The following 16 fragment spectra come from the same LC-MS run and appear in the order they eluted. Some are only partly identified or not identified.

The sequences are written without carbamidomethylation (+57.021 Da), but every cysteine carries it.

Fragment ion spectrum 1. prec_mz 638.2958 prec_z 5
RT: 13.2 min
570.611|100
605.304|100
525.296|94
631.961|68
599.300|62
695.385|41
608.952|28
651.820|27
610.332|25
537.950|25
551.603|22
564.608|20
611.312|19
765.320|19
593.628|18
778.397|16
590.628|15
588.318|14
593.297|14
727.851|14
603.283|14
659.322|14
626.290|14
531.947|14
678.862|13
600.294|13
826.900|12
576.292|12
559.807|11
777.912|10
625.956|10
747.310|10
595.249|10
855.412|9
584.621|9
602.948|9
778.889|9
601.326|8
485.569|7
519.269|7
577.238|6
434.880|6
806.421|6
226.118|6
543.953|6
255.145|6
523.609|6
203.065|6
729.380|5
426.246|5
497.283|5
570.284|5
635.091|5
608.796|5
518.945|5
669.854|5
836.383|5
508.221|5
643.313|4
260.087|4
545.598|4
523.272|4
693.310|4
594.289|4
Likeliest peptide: DSVM(ox)HQKDEALDEENKPGGQQDKTSEQK (60%)
Identified fragments: 203.065 b2, 434.880 y12(3+), 594.289 y11-H2O(2+), 603.283 y11(2+), 643.313 y12-NH3(2+), 651.820 y12(2+), 693.310 b12(2+)

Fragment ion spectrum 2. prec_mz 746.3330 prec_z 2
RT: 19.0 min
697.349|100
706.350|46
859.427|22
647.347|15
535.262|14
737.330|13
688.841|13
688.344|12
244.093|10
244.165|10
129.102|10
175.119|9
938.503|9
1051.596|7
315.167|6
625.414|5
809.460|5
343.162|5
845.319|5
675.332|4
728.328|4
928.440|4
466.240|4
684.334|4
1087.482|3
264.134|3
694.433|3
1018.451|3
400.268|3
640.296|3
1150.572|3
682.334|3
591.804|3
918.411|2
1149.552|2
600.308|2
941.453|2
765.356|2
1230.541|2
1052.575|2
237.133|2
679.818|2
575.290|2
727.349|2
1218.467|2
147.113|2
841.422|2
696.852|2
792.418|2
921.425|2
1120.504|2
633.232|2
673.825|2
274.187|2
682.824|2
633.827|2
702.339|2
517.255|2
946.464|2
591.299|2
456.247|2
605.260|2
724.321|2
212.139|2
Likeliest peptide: (pyro)-QTPRS(ph)PDSTANVR (98%)
Elemental formula: C57H95N20O25P
Error: -0.0 ppm
Protein's organism: Mus musculus
Identified fragments: 175.119 y1, 274.187 y2, 466.240 b4, 535.262 b5-H3PO4, 591.299 y11-H3PO4(2+), 591.804 y11-H3PO4(2+) M+1, 633.232 b5, 640.296 y11(2+), 647.347 y6, 697.349 prec-H3PO4(2+), 737.330 prec-H2O(2+), 841.422 y8-H2O, 845.319 b7, 859.427 y8, 928.440 y9-H3PO4, 1120.504 b11-H3PO4, 1218.467 b11

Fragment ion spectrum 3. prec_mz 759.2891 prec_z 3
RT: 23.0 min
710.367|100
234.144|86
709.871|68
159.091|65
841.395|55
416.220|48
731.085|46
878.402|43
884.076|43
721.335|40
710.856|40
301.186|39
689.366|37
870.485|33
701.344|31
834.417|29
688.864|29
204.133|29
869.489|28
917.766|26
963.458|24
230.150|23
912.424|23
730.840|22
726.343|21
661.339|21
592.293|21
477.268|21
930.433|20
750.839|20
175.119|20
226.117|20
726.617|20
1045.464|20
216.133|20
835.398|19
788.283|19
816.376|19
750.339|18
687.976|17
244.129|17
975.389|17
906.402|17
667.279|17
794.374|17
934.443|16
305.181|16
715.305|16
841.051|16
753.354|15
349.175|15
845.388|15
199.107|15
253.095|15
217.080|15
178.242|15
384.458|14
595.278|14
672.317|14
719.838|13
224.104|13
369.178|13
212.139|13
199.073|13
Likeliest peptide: KTS(ph)FDENDS(ph)EELEDKDSK (80%); or KT(ph)SFDENDS(ph)EELEDKDSK (15%)
Localization is not certain.
Protein's organism: Mus musculus
Identified fragments (top candidate): 212.139 b2-H2O, 216.133 y2-H2O, 230.150 b2, 234.144 y2, 349.175 y3, 477.268 y4, 592.293 y5, 721.335 y6, 726.617 prec-H3PO4(3+), 788.283 b6, 834.417 y7, 963.458 y8

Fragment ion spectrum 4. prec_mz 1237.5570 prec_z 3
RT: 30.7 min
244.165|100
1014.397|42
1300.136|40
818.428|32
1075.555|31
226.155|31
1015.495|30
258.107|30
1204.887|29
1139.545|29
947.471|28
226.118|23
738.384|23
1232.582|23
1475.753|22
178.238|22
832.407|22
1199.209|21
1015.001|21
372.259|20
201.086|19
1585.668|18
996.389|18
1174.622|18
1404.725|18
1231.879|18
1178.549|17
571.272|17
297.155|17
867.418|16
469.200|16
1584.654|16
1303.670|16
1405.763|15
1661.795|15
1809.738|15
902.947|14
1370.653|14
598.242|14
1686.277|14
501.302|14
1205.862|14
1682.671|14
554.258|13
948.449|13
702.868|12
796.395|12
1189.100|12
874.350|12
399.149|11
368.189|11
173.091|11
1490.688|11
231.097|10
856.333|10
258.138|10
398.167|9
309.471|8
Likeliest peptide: AEGAGTEEEGT(ph)PKESEPQAAADATEVKESTEEKPK (70%); or AEGAGT(ph)EEEGTPKESEPQAAADATEVKESTEEKPK (15%)
Localization is not certain.
Protein's organism: Mus musculus
Identified fragments (top candidate): 173.091 a2, 201.086 b2, 226.118 internal PQ, 226.155 y2-H2O, 231.097 internal TE, 244.165 y2, 258.107 b3, 297.155 internal PQA, 368.189 internal PQAA, 372.259 y3, 469.200 b6-H2O, 501.302 y4, 554.258 internal PQAAAD, 571.272 internal PKESE, 598.242 b7-H2O, 702.868 y12(2+), 738.384 y13(2+), 818.428 y7, 856.333 b9-H2O, 874.350 b9, 947.471 y8, 1014.397 b11-H3PO4, 1015.001 y19(2+), 1015.495 y19(2+) M+1, 1075.555 y9, 1174.622 y10, 1178.549 y22-H2O(2+), 1204.887 prec-H3PO4(3+), 1231.879 prec-NH3(3+), 1300.136 y24(2+), 1303.670 y11, 1404.725 y12, 1475.753 y13, 1584.654 b16-H3PO4, 1585.668 b16-H3PO4 M+1, 1661.795 y15, 1682.671 b16

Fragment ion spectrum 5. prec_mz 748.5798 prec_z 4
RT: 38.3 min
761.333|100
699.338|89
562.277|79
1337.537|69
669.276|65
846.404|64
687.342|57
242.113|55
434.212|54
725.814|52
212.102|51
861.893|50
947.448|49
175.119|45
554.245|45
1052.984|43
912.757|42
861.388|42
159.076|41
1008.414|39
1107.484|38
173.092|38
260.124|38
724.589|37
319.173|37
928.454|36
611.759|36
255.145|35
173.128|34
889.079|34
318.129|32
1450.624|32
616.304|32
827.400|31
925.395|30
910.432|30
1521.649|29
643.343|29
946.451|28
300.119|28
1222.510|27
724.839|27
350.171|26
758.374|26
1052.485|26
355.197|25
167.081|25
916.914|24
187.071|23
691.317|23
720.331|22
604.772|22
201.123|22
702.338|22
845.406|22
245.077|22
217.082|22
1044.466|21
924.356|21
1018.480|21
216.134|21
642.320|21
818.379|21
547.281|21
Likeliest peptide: GTADETSKS(ph)GKQSIAIDDCTFHQCVR (75%); or GTADETS(ph)KSGKQSIAIDDCTFHQCVR (10%); or GTADET(ph)SKSGKQSIAIDDCTFHQCVR (5%)
Localization is not certain.
Protein's organism: Mus musculus
Identified fragments (top candidate): 159.076 b2, 173.092 internal TA, 173.128 internal SI-CO, 175.119 y1, 187.071 internal AD, 201.123 internal SI, 212.102 b3-H2O, 216.134 internal SK, 217.082 internal DE-CO, 245.077 internal DE, 300.119 internal ETS-H2O, 318.129 internal ETS, 350.171 y5(2+), 554.245 y8(2+), 562.277 y4, 611.759 y9(2+), 669.276 y10(2+), 699.338 y5, 725.814 y11(2+), 761.333 y12(2+), 846.404 y6, 861.388 y14(2+), 861.893 y14(2+) M+1, 916.914 y15-NH3(2+), 947.448 y7, 1052.485 y18-H3PO4(2+), 1052.984 y18-H3PO4(2+) M+1, 1107.484 y8, 1222.510 y9, 1337.537 y10, 1450.624 y11, 1521.649 y12

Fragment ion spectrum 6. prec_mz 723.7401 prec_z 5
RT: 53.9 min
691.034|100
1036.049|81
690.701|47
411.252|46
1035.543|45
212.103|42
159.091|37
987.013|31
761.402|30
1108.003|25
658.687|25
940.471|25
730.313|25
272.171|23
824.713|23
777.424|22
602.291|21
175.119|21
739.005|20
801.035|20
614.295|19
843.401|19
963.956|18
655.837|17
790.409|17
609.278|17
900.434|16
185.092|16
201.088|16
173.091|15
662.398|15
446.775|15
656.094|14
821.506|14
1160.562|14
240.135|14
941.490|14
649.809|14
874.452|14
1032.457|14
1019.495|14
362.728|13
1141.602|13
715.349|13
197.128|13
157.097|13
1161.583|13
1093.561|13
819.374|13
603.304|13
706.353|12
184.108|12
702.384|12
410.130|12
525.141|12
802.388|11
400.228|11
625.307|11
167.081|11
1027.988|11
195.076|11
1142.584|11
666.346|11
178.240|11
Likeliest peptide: QNS(ph)DPTSEGPGPSPNPPSWVRPDNEAPPKVPQR (40%); or QNSDPTSEGPGPS(ph)PNPPSWVRPDNEAPPKVPQR (30%); or QNSDPTS(ph)EGPGPSPNPPSWVRPDNEAPPKVPQR (10%); or QNSDPT(ph)SEGPGPSPNPPSWVRPDNEAPPKVPQR (10%)
Localization is not certain.
Protein's organism: Mus musculus
Identified fragments (top candidate): 159.091 W immonium, 175.119 y1, 212.103 internal GPG, 362.728 y6(2+), 400.228 y3, 411.252 y7(2+), 446.775 y8(2+), 525.141 b4, 690.701 y18(3+), 691.034 y18(3+) M+1, 821.506 y7, 987.013 y17(2+), 1035.543 y18(2+), 1036.049 y18(2+) M+1

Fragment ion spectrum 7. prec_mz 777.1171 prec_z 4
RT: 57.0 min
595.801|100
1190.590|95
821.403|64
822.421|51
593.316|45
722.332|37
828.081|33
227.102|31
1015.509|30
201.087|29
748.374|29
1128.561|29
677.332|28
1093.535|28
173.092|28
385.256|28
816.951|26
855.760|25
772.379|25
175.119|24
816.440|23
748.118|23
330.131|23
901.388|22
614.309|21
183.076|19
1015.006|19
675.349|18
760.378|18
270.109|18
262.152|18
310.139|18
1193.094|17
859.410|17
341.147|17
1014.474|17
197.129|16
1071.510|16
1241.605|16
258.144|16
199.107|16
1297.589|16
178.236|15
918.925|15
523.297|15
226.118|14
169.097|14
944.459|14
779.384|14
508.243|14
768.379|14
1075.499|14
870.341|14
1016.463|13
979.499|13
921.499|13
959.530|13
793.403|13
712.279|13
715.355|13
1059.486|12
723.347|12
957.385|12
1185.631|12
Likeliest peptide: EAELT(ph)PENIAAAREESEPEVKEDVIEK (90%)
Elemental formula: C128H210N33O54P
Error: -1.5 ppm
Protein's organism: Mus musculus
Identified fragments: 173.092 a2, 183.076 b2-H2O, 201.087 b2, 258.144 y2-H2O, 330.131 b3, 341.147 internal PEN, 593.316 y10(2+), 715.355 y6-NH3, 821.403 y14-H2O(2+), 828.081 y22(3+), 959.530 y8, 979.499 y17(2+), 1015.006 y18(2+), 1015.509 y18(2+) M+1, 1128.561 y20(2+), 1185.631 y10, 1193.094 y21(2+), 1241.605 y22(2+)

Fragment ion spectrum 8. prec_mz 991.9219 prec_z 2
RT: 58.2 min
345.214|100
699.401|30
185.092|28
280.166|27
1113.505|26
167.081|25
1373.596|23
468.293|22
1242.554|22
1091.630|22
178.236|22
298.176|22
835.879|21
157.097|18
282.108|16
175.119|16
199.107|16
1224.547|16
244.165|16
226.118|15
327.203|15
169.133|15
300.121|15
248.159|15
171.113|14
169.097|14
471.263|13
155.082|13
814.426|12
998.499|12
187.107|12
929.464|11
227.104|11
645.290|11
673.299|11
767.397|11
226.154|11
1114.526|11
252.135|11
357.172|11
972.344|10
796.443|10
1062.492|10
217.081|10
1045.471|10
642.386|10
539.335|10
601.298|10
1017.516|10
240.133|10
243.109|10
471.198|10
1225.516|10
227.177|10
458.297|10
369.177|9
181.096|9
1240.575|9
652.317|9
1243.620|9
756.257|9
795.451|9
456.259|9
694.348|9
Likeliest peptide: VDPSLMEDS(ph)DDGPSLPTK (99%)
Elemental formula: C79H128N19O36PS
Error: +3.3 ppm
Protein's organism: Mus musculus
Identified fragments: 187.107 a2, 248.159 y2, 280.166 internal PSL-H2O, 282.108 internal DPS-H2O, 298.176 internal PSL, 300.121 internal DPS, 327.203 y3-H2O, 345.214 y3, 458.297 y4, 642.386 y6, 699.401 y7, 814.426 y8, 835.879 y16-H3PO4(2+), 929.464 y9, 1113.505 y11-H3PO4, 1242.554 y12-H3PO4, 1373.596 y13-H3PO4

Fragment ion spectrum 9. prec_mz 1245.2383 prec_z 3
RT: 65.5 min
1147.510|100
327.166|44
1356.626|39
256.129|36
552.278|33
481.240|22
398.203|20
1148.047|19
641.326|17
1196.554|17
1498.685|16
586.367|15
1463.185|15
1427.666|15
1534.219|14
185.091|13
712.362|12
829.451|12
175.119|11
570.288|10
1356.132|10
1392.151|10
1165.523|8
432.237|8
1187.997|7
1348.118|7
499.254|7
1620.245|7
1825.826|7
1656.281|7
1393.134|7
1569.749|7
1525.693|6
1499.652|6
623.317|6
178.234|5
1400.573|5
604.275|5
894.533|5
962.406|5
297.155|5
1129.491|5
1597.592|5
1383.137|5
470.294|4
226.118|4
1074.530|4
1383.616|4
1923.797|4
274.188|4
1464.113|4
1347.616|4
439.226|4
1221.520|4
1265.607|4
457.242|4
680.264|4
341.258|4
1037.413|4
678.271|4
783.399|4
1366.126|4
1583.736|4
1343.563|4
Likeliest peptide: (ac)-AAAAATAAAAAAPSGGGGGGEEERLEEKS(ph)EDQDLQGLR (75%); or (ac)-AAAAATAAAAAAPS(ph)GGGGGGEEERLEEKSEDQDLQGLR (15%)
Localization is not certain.
Identified fragments (top candidate): 175.119 y1, 185.091 b2, 256.129 b3, 327.166 b4, 398.203 b5, 481.240 b6-H2O, 499.254 b6, 552.278 b7-H2O, 570.288 b7, 586.367 y5, 623.317 b8-H2O, 641.326 b8, 712.362 b9, 783.399 b10, 829.451 y7, 1356.132 y26-H3PO4(2+), 1525.693 b33-H3PO4(2+)

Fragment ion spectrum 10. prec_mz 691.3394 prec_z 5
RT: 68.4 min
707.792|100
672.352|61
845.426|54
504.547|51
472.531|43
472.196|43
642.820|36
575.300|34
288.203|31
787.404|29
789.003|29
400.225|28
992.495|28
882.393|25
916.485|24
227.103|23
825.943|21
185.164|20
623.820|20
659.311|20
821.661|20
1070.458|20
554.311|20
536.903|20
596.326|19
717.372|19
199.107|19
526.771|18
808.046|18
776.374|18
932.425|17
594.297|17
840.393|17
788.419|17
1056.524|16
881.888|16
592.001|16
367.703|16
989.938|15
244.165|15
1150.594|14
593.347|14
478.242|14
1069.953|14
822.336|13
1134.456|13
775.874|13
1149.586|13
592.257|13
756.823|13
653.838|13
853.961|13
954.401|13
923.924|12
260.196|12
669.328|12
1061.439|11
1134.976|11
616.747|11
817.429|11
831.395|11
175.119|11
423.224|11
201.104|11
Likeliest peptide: DRHS(ph)PPSCHLFPPPPPPLPPPPPPDKDDIR (80%); or DRHSPPS(ph)CHLFPPPPPPLPPPPPPDKDDIR (10%)
Localization is not certain.
Protein's organism: Mus musculus
Identified fragments (top candidate): 175.119 y1, 288.203 y2, 472.196 b11(3+), 472.531 b11(3+) M+1, 478.242 y8(2+), 504.547 b12(3+), 526.771 y9(2+), 536.903 b13(3+), 575.300 y10(2+), 623.820 y11(2+), 672.352 y12(2+), 707.792 b11(2+), 817.429 y15-NH3(2+), 825.943 y15(2+), 989.938 b17-H2O(2+), 1149.586 y10, 1150.594 y10 M+1

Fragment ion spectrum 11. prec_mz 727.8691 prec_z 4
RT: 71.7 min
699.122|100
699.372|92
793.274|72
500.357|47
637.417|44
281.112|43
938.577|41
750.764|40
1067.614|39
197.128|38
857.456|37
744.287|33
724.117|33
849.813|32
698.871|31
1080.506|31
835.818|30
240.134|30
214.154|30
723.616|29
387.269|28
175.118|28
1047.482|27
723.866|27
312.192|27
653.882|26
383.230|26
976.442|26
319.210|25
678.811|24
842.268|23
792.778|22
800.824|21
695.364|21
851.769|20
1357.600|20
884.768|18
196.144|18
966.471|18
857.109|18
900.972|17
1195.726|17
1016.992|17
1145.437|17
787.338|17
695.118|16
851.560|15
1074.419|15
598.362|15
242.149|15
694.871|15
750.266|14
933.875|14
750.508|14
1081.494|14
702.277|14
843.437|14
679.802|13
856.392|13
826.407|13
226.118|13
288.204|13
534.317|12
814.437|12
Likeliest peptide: QLEDGRTLS(ph)DYNIQKESTLHLVLR (45%); or QLEDGRTLSDY(ph)NIQKESTLHLVLR (30%); or QLEDGRT(ph)LSDYNIQKESTLHLVLR (15%)
Localization is not certain.
Identified fragments (top candidate): 175.118 y1, 214.154 a2, 242.149 b2, 288.204 y2, 319.210 y5(2+), 387.269 y3, 500.357 y4, 534.317 y9(2+), 598.362 y10(2+), 637.417 y5, 653.882 y11-NH3(2+), 723.616 prec-NH3(4+), 723.866 prec-NH3(4+) M+1, 724.117 prec-NH3(4+) M+2, 750.508 y6, 851.560 y7, 938.577 y8, 1067.614 y9, 1195.726 y10

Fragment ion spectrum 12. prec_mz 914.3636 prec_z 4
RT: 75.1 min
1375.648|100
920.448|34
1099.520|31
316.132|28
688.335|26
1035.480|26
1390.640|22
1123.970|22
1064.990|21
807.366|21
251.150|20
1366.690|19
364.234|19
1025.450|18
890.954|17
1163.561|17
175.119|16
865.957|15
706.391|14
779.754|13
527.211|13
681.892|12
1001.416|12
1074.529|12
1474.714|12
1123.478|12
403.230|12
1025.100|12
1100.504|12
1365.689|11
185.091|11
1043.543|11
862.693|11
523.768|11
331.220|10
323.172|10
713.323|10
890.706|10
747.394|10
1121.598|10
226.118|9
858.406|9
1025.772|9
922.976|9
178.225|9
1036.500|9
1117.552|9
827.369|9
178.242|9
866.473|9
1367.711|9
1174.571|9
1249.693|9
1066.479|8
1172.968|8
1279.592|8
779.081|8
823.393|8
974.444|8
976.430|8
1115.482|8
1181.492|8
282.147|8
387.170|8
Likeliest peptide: (ac)-AAMAPGGGGS(ph)GSGVNPFLS(ph)DSDEDDDEVAATEDRR (15%); or (ac)-AAMAPGGGGSGS(ph)GVNPFLS(ph)DSDEDDDEVAATEDRR (15%); or (ac)-AAMAPGGGGS(ph)GSGVNPFLSDS(ph)DEDDDEVAATEDRR (10%); or (ac)-AAMAPGGGGSGS(ph)GVNPFLSDS(ph)DEDDDEVAATEDRR (10%)
Localization is not certain.
Identified fragments (top candidate): 175.119 y1, 185.091 b2, 226.118 y5(3+), 316.132 b3, 331.220 y2, 387.170 b4, 523.768 y9(2+), 1172.968 y20-NH3(2+)

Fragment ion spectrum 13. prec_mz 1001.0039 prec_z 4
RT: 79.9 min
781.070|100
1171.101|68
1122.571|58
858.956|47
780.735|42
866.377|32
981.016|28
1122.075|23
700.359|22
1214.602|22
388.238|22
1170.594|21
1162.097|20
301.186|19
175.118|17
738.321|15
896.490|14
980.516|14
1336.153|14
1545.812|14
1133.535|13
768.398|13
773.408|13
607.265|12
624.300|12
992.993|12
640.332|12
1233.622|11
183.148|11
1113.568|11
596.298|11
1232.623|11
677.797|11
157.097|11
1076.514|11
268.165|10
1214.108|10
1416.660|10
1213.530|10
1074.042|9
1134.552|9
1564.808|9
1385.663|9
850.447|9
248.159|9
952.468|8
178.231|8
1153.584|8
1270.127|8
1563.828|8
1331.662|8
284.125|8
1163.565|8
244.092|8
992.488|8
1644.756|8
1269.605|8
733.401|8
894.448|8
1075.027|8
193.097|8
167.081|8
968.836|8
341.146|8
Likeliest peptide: VSRS(ph)LDGAPIGVVDQSPPGEGSVPGPGVISYTTIQDGRR (45%); or VS(ph)RSLDGAPIGVVDQSPPGEGSVPGPGVISYTTIQDGRR (45%)
Localization is not certain.
Protein's organism: Mus musculus
Identified fragments (top candidate): 157.097 internal GV, 175.118 y1, 244.092 internal DQ, 268.165 internal PIG, 284.125 internal PGE, 341.146 internal DGAP, 388.238 y3, 640.332 b6-H3PO4, 733.401 y13(2+), 738.321 b6, 768.398 b8-H3PO4, 773.408 y14-NH3(2+), 780.735 y23(3+), 781.070 y23(3+) M+1, 850.447 y16-NH3(2+), 858.956 y16(2+), 866.377 b8, 980.516 y19(2+), 981.016 y19(2+) M+1, 1076.514 b10, 1113.568 y22-NH3(2+), 1122.075 y22(2+), 1122.571 y22(2+) M+1, 1133.535 b11, 1134.552 b23-NH3(2+), 1162.097 y23-NH3(2+), 1170.594 y23(2+), 1171.101 b25-H3PO4(2+), 1214.108 y24(2+), 1214.602 b12-H2O, 1232.623 b12, 1233.622 b12 M+1, 1331.662 b13, 1545.812 y14-NH3, 1563.828 b16-H3PO4, 1644.756 b16-NH3

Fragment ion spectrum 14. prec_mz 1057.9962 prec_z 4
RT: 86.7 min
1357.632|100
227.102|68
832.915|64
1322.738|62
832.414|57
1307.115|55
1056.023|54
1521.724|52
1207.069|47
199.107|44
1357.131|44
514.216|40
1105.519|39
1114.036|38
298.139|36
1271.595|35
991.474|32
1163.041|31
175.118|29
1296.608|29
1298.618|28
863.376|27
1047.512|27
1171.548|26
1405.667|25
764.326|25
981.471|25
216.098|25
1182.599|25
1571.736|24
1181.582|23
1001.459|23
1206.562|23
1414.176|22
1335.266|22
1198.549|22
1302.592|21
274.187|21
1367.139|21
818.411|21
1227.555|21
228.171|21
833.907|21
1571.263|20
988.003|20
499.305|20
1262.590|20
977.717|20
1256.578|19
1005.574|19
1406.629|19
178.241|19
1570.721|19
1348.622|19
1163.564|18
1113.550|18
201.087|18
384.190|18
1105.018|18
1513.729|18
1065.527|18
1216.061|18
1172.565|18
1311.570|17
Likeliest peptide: VKPEATDSYVSQLTAEADDHLQS(ph)PNRDSLYTSMPNLR (90%)
Elemental formula: C176H279N50O67PS
Error: +3.2 ppm
Protein's organism: Mus musculus
Identified fragments: 175.118 y1, 228.171 b2, 298.139 internal PEA, 499.305 y4, 514.216 internal PEATD, 818.411 y7, 832.414 y14(2+), 832.915 y14(2+) M+1, 981.471 y8, 991.474 b9, 1056.023 y18-H3PO4(2+), 1105.018 y18(2+), 1105.519 y18(2+) M+1, 1113.550 y19-H3PO4(2+), 1171.548 b31(3+), 1181.582 y10, 1206.562 y21-H3PO4(2+), 1207.069 y21-H3PO4(2+) M+1, 1296.608 y11, 1311.570 y22-NH3(2+), 1357.131 y24-H3PO4(2+), 1357.632 y24-H3PO4(2+) M+1

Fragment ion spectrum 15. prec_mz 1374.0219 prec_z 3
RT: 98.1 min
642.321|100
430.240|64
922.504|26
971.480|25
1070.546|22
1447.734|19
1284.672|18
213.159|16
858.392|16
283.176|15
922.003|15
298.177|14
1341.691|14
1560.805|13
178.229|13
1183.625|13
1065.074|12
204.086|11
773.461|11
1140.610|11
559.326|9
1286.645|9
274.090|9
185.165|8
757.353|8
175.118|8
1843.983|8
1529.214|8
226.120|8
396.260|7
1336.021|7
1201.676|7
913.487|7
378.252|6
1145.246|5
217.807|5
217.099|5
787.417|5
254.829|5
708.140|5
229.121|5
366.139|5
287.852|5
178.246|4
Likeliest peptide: VLTPTQVMNRPSSIS(ph)WDGLDPGKLYTLVLTDPDAPSR (25%); or VLTPTQVMNRPS(ph)SISWDGLDPGKLYTLVLTDPDAPSR (25%); or VLTPTQVMNRPSS(ph)ISWDGLDPGKLYTLVLTDPDAPSR (25%); or VLT(ph)PTQVMNRPSSISWDGLDPGKLYTLVLTDPDAPSR (15%)
Localization is not certain.
Protein's organism: Mus musculus
Identified fragments (top candidate): 175.118 y1, 185.165 a2, 213.159 b2, 283.176 internal PGK, 396.260 internal PGKL, 430.240 y4, 559.326 internal PGKLY, 642.321 y6, 757.353 y7, 858.392 y8, 913.487 y17-NH3(2+), 922.003 y17(2+), 922.504 y17(2+) M+1, 971.480 y9, 1070.546 y10, 1140.610 b10, 1183.625 y11, 1284.672 y12, 1447.734 y13, 1560.805 y14

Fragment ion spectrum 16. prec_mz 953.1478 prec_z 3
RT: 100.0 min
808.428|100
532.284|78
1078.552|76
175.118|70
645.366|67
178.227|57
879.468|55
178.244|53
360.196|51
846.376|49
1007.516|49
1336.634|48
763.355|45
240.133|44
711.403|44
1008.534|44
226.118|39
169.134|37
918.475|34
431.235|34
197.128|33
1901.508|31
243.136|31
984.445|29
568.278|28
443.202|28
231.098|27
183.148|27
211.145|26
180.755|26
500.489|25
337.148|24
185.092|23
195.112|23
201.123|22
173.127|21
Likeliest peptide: CGMTTVLTLTGVSSLEEAQAYLTAGQR (90%)
Elemental formula: C120H201N33O43S2
Error: +7.6 ppm
Identified fragments: 173.127 internal TV-CO, 175.118 y1, 201.123 internal TV, 360.196 y3, 431.235 y4, 532.284 y5, 645.366 y6, 763.355 b7, 808.428 y7, 846.376 b8-H2O, 879.468 y8, 1007.516 y9, 1078.552 y10, 1336.634 y12

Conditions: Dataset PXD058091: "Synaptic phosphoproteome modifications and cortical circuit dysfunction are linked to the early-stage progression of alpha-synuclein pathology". Taxonomy: Mus musculus. Conditions of this sample: strain: C57; material: sensorimotor cortex homogenate; treatment: alpha-synuclein preformed fibrils; time: 3 months post-injection; extract: phosphopeptide enrichment (PolyMAC). The proteins had been digested by trypsin. Acquisition details: instrument Orbitrap Fusion Lumos, fragmentation HCD.